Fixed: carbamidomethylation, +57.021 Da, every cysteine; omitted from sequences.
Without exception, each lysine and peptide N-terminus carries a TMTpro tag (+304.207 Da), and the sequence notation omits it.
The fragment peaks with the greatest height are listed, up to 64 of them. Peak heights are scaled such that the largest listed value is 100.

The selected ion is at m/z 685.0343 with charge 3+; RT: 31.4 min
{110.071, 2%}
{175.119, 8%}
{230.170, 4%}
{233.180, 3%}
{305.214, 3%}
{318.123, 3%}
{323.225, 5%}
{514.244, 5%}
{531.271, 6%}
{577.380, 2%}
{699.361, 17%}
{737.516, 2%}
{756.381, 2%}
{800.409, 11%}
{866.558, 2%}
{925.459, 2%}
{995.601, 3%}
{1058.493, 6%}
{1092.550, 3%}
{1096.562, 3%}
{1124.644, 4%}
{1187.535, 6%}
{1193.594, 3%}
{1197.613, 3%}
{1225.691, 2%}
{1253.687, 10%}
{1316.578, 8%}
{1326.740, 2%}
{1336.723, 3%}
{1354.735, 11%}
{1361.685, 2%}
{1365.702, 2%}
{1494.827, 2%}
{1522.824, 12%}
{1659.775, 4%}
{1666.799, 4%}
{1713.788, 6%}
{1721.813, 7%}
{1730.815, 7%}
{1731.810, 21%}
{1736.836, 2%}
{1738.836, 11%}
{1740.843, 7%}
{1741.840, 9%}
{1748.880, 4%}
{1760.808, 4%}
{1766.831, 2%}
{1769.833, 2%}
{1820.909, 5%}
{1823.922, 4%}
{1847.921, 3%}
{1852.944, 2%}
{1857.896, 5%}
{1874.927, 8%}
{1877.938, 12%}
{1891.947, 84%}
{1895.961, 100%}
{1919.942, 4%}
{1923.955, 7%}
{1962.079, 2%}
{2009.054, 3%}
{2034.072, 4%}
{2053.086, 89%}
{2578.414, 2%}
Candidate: KEEEETPAPVCR
Assignment confidence: 99%
Modified residues: only the fixed ones
Molecular formula: C75[13C]14H147N19[15N]4O29S
Neutral mass: 2052.081 Da
Residues whose order the peaks leave open: P7-A8, P9-C11
Interpreted peaks: 175.12 = y1, 305.21 = cleaved tag, 318.12 = y2-NH3, 514.24 = y4-NH3, 531.27 = y4, 699.36 = y6, 737.52 = b1, 800.41 = y7, 866.56 = b2, 995.60 = b3, 1058.49 = y9, 1124.64 = b4, 1187.54 = y10, 1225.69 = a5, 1253.69 = b5, 1316.58 = y11, 1326.74 = a6, 1336.72 = b6-H2O, 1354.74 = b6, 1494.83 = a8, 1522.82 = b8, 2053.09 = precursor

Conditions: The analysed material came from Rattus norvegicus. Recorded for this sample: material: hippocampus; time: aged (70 weeks old at start); tmt mix: ethanol gavage and water gavage rats; fraction: 16. Digestion protease: trypsin. What were the spectra measured on? Q Exactive HF.